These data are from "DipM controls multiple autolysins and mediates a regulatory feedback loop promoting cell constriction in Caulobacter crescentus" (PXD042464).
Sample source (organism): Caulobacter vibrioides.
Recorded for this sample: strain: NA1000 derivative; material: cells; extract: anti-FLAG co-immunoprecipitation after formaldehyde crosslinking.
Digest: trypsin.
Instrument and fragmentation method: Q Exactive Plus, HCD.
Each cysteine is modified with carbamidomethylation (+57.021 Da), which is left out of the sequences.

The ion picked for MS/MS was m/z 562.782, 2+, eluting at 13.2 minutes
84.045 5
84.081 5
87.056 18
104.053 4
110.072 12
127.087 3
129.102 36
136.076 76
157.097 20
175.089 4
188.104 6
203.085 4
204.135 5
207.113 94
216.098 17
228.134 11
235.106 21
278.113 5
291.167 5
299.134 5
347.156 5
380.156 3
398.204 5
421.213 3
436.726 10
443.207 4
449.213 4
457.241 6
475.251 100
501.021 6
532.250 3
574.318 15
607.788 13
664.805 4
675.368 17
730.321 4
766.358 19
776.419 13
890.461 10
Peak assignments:
* 204.135 = y(2)
* 291.167 = y(3)
* 475.251 = y(5)
* 574.318 = y(6)
* 675.368 = y(7)
* 776.419 = y(8)
* 890.461 = y(9)
* 235.106 = b(2)
* 129.102 = y(1)-H2O
* 457.241 = y(5)-H2O
* 436.726 = y(9)-H2O^2
* 207.113 = a(2)
* 188.104 = internal NT-CO
* 216.098 = internal NT
* 278.113 = internal YN
* 84.081 = imm K-NH3
* 87.056 = imm N
* 136.076 = imm Y
Candidates: {"AYNTTVPSSGK": 0.99}
PTMs: none | Molecular formula: C48H77N13O18 | Monoisotopic mass: 1123.5510 Da | Matched intensity: 76% | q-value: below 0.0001 | From protein: Transcription termination factor Rho (rho, A0A0H3CG88) | Location: 332-342 | Species: Caulobacter vibrioides | Measured neutral mass: 1123.549 Da | Residues the ladder does not order: A1-Y2, P7-S8, G10-K11